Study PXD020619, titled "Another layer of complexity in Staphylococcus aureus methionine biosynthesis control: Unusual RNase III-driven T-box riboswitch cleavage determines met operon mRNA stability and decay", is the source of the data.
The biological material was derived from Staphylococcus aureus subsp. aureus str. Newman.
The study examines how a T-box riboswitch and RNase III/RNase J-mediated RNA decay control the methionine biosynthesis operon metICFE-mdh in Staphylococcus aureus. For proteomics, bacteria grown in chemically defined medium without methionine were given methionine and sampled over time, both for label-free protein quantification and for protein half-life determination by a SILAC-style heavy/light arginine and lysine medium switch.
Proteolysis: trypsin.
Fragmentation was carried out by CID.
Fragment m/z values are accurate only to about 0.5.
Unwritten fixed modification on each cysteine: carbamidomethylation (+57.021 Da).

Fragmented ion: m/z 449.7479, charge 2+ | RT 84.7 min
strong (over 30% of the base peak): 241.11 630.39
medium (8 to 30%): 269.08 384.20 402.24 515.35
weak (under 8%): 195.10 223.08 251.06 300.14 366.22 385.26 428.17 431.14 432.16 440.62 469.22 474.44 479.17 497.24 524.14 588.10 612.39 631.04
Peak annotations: 402.24 -> y4 | 515.35 -> y5 +I | 630.39 -> y6 +D | 269.08 -> b2 +(+26.02)-EI | 384.20 -> b3 +D | 497.24 -> b4 +I | 612.39 -> y6-H2O | 366.22 -> b3-H2O | 241.11 -> a2 | 469.22 -> a4
Top hit: (+26.02)-EIDIPASK
Chance of being right: 30%
Other candidates: something unlisted (70%)
Measured neutral mass: 897.481 Da